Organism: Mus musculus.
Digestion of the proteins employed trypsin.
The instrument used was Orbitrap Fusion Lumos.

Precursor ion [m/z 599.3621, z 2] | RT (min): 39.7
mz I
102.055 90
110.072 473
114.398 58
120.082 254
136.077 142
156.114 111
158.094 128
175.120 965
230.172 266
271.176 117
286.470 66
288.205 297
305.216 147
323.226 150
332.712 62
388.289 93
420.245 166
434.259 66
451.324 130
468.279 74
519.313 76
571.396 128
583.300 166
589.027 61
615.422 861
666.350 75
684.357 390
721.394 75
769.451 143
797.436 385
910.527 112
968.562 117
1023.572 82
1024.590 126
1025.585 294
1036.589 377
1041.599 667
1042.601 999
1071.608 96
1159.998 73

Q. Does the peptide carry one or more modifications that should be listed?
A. Yes. Mods: a TMTpro tag on the N-terminus.

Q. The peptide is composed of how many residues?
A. It contains 7 residues.

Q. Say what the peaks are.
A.
175.120	y1
288.205	y2
615.422	y5
468.279	b1
583.300	b2
684.357	b3
797.436	b4
910.527	b5
158.094	y1-NH3
271.176	y2-NH3
666.350	b3-H2O
769.451	a4
136.077	Imm-Y
305.216	tag ion

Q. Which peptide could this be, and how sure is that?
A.
- [TMTpro]-YDTLIIR (near certain)

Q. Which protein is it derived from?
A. Metabotropic glutamate receptor 5 (Grm5, Q3UVX5), residues 1188 to 1194.

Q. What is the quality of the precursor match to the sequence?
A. The calculated m/z equals 599.3618; accordingly, the error equals +0.6 ppm.

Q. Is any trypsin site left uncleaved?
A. Zero.